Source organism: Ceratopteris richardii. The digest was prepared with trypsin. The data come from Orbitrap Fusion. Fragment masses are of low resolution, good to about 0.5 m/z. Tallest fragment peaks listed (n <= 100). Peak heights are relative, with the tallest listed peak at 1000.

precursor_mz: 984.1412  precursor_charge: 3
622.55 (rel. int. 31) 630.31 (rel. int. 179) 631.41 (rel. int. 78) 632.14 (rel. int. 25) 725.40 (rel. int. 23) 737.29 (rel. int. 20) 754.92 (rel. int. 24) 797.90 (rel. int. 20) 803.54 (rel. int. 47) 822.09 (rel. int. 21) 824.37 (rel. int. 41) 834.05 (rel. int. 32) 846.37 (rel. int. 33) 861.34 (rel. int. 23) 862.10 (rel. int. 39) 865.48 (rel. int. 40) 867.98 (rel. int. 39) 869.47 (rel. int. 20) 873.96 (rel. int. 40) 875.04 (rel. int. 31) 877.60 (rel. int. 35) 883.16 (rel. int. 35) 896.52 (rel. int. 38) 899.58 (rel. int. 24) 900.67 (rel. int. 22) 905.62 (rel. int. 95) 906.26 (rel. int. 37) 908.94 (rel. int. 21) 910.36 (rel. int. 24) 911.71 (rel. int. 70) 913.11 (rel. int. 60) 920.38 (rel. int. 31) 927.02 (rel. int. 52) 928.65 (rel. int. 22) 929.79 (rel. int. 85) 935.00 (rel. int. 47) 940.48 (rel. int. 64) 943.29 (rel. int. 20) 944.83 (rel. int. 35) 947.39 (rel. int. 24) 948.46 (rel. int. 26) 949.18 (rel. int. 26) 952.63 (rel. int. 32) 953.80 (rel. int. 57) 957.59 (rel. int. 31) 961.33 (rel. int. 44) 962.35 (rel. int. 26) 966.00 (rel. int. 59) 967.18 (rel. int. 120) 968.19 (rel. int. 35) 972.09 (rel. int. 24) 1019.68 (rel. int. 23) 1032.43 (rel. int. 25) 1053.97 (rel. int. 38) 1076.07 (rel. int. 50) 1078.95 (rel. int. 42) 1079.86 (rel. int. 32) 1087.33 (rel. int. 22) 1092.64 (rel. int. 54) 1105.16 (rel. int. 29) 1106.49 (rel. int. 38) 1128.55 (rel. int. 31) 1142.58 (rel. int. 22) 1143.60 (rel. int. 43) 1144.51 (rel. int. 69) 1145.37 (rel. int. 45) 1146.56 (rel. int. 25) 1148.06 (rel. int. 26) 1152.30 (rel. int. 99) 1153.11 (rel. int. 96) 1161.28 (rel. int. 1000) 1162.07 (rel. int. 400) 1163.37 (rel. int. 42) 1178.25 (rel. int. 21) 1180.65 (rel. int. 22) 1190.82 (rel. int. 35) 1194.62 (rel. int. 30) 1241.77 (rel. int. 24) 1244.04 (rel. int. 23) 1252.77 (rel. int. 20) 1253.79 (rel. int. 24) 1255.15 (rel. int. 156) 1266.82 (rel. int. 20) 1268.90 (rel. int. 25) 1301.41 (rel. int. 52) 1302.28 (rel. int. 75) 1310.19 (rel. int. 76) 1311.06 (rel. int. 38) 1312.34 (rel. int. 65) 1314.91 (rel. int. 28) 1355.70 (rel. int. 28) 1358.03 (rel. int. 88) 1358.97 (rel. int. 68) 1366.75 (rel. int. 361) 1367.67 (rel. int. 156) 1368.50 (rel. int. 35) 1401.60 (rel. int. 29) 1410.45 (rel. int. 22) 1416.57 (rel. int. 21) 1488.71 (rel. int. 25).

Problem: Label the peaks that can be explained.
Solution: 630.31 -> y(6)+, 1161.28 -> b(24)++, 1366.75 -> b(28)++, 1152.30 -> b(24)-H2O++, 1358.03 -> b(28)-H2O++ or b(28)-NH3++, 631.41 -> y(6)+ M+1

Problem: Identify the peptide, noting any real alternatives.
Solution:
* TLLSPNPAPADSHTSDPGM[Oxidation]TGSGIPNSISI 98%

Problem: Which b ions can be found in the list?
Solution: b24 and b28.